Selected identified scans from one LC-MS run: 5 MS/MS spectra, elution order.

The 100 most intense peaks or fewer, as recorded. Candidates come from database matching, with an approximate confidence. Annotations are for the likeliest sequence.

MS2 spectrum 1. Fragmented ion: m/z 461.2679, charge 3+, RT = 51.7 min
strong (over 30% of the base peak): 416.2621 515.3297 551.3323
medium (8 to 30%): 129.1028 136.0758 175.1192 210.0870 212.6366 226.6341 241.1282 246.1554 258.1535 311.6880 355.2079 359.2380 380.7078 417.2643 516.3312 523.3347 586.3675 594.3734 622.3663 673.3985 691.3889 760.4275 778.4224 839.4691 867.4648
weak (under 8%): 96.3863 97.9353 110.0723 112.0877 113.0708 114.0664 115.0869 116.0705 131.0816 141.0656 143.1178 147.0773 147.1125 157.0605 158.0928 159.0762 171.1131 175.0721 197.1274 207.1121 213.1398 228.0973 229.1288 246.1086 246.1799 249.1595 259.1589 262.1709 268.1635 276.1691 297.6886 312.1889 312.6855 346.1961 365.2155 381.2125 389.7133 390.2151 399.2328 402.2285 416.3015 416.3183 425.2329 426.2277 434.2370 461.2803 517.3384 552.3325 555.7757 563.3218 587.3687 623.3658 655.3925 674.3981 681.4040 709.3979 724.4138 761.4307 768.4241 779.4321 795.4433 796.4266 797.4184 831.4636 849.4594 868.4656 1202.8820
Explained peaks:
y1: 175.12
y2: 246.16
y3: 359.24
y4: 416.26
y5: 515.33
y6: 586.37
y7: 673.40
y8: 760.43
y9: 831.46
b2: 258.15
b3: 355.21
b4^2: 226.63
b5: 551.33
b5^2: 276.17
b6: 622.37
b6^2: 311.69
b7: 709.40
b8: 796.43
b9: 867.46
b9^2: 434.24
y1-NH3: 158.09
y2-NH3: 229.13
y4-NH3: 399.23
y7-H2O: 655.39
b2-NH3: 241.13
b7-H2O: 691.39
b7-H2O^2: 346.20
b8-H2O: 778.42
b8-H2O^2: 389.71
b9-H2O: 849.46
b9-H2O^2: 425.23
a5: 523.33
a6: 594.37
a7: 681.40
a9: 839.47
internal AS-CO: 131.08
internal AS-H2O: 141.07
internal VA-CO: 143.12
internal SS-CO: 147.08
internal SS-H2O: 157.06
internal AS: 159.08
internal VA: 171.11
internal SS: 175.07
internal PV: 197.13
internal ASS-H2O: 228.10
internal ASS: 246.11
internal PVA: 268.16
internal PPVA: 365.22
immonium R-NH3: 112.09
b2 isotope: 259.16
b6^2 isotope: 312.19
b8-H2O^2 isotope: 390.22
y4 isotope: 417.26
y5 isotope: 516.33
y5 2nd isotope: 517.34
b5 isotope: 552.33
y6 isotope: 587.37
b6 isotope: 623.37
y7 isotope: 674.40
y8 isotope: 761.43
b8-H2O isotope: 779.43
b9 isotope: 868.47
Candidate peptides:
1. TRPPVASSAVGLAR 99%
Modified residues: none
Molecular formula: C59H104N20O18
Protein match: Medium-chain specific acyl-CoA dehydrogenase, mitochondrial (NEMVEDRAFT_v1g125111, A7SNP7)
Location: 247-260
Taxon: Nematostella vectensis

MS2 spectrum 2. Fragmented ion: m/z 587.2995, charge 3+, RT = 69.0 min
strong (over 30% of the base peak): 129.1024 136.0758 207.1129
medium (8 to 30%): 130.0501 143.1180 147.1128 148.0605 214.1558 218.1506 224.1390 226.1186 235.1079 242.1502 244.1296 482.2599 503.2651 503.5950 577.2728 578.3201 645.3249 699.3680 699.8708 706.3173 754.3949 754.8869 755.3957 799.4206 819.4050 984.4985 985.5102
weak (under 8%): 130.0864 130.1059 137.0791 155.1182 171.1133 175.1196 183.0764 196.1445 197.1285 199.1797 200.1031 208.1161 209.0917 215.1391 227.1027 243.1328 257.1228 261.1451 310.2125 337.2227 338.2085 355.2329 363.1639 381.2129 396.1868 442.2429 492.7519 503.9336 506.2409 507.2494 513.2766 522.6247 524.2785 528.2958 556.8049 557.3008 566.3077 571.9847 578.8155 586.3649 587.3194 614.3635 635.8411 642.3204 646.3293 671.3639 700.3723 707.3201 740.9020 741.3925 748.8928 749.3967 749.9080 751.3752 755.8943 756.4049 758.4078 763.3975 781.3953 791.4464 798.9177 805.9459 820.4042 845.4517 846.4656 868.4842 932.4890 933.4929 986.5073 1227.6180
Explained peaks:
y1: 147.11
y2: 218.15
y3: 381.21
y4: 482.26
y5: 645.32
y6: 758.41
y8: 984.50
y8^2: 492.75
y9^2: 556.80
y10: 1227.62
y12^2: 699.37
y13^2: 763.40
y14^2: 798.92
b2: 235.11
b3: 363.16
y1-H2O: 129.10
y1-NH3: 130.09
y13-H2O^2: 754.39
y13-NH3^2: 754.89
a2: 207.11
internal GL-CO: 143.12
internal GL: 171.11
internal AQ: 200.10
internal PE-H2O: 209.09
internal EL-CO: 215.14
internal PE: 227.10
internal EL: 243.13
internal DK: 244.13
internal AQG: 257.12
immonium Y: 136.08
y1-H2O isotope: 130.11
immonium Y isotope: 137.08
a2 isotope: 208.12
y5 isotope: 646.33
y12^2 isotope: 699.87
y12^2 2nd isotope: 700.37
y14^2 isotope: 799.42
y8 isotope: 985.51
y8 2nd isotope: 986.51
Candidate peptides:
1. YAQGLDKPELYTYAK 99%
Modified residues: none
Molecular formula: C82H122N18O25
Protein match: pyridoxal 5'-phosphate synthase (glutamine hydrolyzing) (NEMVEDRAFT_v1g194582, A7SXL5)
Location: 208-222
Taxon: Nematostella vectensis

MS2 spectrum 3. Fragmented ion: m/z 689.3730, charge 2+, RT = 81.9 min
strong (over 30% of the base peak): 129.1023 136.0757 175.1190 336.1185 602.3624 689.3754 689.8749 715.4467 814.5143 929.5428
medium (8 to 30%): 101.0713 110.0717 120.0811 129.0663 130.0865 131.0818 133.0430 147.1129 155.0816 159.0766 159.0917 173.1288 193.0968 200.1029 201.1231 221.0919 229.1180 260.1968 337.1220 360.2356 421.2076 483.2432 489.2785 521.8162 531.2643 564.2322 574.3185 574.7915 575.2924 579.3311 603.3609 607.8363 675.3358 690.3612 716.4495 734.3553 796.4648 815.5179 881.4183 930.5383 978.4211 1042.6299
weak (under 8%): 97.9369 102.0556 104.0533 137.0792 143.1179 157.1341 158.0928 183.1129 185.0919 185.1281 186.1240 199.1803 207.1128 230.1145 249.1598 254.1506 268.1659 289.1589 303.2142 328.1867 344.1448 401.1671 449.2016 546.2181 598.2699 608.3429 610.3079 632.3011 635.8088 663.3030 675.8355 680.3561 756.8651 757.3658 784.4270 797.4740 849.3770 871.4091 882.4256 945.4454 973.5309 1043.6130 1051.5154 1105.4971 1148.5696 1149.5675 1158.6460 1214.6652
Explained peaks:
y1: 175.12
y2: 303.21
y3: 360.24
y4: 489.28
y5: 602.36
y6: 715.45
y7: 814.51
y8: 929.54
y9: 1042.63
y9^2: 521.82
y10^2: 579.33
y11: 1214.67
y11^2: 607.84
b2: 221.09
b3: 336.12
b4: 449.20
b5: 564.23
b6: 663.30
y1-NH3: 158.09
b5-H2O: 546.22
a2: 193.10
a4: 421.21
p^2: 689.38
internal GK: 186.12
internal DL-CO: 201.12
internal DL: 229.12
internal LDV: 328.19
internal DLD: 344.14
internal GDLD: 401.17
immonium E: 102.06
immonium Y: 136.08
immonium Y isotope: 137.08
b3 isotope: 337.12
y5 isotope: 603.36
y11^2 isotope: 608.34
p^2 isotope: 689.87
y6 isotope: 716.45
y7 isotope: 815.52
y8 isotope: 930.54
Candidate peptides:
1. YGDLDVLIEGKR 99%
Modified residues: none
Molecular formula: C61H100N16O20
Protein match: JmjC domain-containing protein (NEMVEDRAFT_v1g248390, A7T0R8)
Location: 63-74
Taxon: Nematostella vectensis

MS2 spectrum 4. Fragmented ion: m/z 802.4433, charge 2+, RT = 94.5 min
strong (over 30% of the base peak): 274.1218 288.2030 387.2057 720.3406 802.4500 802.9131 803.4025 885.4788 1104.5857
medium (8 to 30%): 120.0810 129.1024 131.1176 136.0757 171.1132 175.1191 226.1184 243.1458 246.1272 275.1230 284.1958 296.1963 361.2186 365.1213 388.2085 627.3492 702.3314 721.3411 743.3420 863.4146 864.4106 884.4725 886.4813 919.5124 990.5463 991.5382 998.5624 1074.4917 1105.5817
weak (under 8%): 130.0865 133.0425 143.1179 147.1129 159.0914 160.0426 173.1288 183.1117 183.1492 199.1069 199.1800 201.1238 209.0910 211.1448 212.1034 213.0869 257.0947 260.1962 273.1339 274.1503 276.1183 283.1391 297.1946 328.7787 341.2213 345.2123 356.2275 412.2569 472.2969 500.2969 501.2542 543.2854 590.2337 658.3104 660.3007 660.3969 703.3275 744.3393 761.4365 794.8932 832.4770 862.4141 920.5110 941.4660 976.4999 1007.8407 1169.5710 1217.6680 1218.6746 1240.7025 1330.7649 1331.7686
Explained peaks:
y1: 147.11
y2: 260.20
y6: 660.40
y7: 761.44
y8: 832.48
y9: 919.51
y10: 990.55
y11: 1104.59
y12: 1217.67
y13: 1330.76
b2: 274.12
b3: 387.21
b4: 500.30
y1-H2O: 129.10
y1-NH3: 130.09
a2: 246.13
a4: 472.30
internal LINA: 412.26
immonium C(cam): 133.04
b2 isotope: 275.12
b3 isotope: 388.21
y9 isotope: 920.51
y11 isotope: 1105.58
y12 isotope: 1218.67
y13 isotope: 1331.77
Candidate peptides:
1. IC(cam)LINASATGTEILK 99%
Modified residues: carbamidomethylation on C2
Molecular formula: C69H122N18O23S
Protein match: NEDD8-activating enzyme E1 regulatory subunit (NEMVEDRAFT_v1g182319, A7RV71)
Location: 32-46
Taxon: Nematostella vectensis

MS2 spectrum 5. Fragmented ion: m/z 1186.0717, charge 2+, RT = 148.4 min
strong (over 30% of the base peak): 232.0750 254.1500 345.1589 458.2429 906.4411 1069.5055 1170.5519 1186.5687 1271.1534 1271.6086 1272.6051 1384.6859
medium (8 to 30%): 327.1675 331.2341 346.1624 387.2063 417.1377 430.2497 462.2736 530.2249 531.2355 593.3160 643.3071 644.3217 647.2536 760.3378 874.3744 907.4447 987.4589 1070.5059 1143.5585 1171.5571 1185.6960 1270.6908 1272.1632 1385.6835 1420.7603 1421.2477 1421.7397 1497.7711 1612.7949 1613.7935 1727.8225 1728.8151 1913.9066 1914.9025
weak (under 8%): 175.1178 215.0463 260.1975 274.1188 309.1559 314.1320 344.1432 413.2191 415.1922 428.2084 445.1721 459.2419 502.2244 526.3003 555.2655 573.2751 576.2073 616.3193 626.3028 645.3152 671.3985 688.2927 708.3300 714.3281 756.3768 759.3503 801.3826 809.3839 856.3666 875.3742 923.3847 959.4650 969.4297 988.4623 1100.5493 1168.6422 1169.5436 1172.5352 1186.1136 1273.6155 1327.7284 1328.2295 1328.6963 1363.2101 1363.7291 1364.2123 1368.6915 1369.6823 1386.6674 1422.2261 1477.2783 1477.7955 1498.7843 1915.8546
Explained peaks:
y2: 260.20
y3: 331.23
y4: 462.27
y5: 593.32
y7: 809.38
y8: 906.44
y9: 1069.51
y10: 1170.55
y11: 1271.61
y12: 1384.69
y13: 1497.77
y14: 1612.79
y15: 1727.82
y16: 1913.91
b2: 232.08
b3: 345.16
b4: 458.24
b5: 644.32
b6: 759.35
b7: 874.37
b8: 987.46
b9: 1100.55
b7-H2O: 856.37
a4: 430.25
a8: 959.47
internal PTD: 314.13
internal DDI: 344.14
internal C(cam)LI: 387.21
internal WDD: 417.14
internal PTDM: 445.17
internal IWDD: 530.22
internal PTDMMA: 647.25
b3 isotope: 346.16
b4 isotope: 459.24
b7 isotope: 875.37
y8 isotope: 907.44
b8 isotope: 988.46
y9 isotope: 1070.51
y10 isotope: 1171.56
y11 isotope: 1272.61
y11 2nd isotope: 1273.62
y12 isotope: 1385.68
y13 isotope: 1498.78
y14 isotope: 1613.79
y15 isotope: 1728.82
y16 isotope: 1914.90
Candidate peptides:
1. AC(cam)LIWDDILTTYPTDMMAIK 99%
Modified residues: carbamidomethylation on C2
Molecular formula: C106H167N23O32S3
Protein match: Tetratricopeptide repeat protein 38 (NEMVEDRAFT_v1g157950, A7RFK6)
Location: 123-142
Taxon: Nematostella vectensis

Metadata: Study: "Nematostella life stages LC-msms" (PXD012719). Sample from Nematostella vectensis. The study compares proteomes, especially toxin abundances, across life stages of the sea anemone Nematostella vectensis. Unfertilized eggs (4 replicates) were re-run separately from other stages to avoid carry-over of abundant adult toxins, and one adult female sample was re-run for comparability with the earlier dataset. Proteolysis: trypsin. Acquisition: HCD on Q Exactive.